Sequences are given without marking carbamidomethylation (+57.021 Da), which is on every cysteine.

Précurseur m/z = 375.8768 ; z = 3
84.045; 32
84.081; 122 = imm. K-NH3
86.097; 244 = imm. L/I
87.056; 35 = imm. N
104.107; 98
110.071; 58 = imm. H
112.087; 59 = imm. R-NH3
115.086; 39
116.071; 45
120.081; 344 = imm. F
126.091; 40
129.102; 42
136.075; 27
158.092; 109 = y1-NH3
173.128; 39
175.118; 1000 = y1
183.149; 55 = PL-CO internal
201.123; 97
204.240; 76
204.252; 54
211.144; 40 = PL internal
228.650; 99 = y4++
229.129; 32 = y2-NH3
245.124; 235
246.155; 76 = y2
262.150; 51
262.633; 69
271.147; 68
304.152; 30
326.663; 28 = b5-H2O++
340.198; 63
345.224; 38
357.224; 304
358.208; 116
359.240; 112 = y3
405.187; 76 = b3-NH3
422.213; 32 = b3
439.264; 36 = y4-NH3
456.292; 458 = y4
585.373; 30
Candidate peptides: {"(ac)-KHNFTPLAR": 0.45}

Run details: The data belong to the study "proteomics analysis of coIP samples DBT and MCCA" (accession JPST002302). organism=Mus musculus. Cleaved with trypsin. Acquisition details: instrument Q Exactive, fragmentation HCD.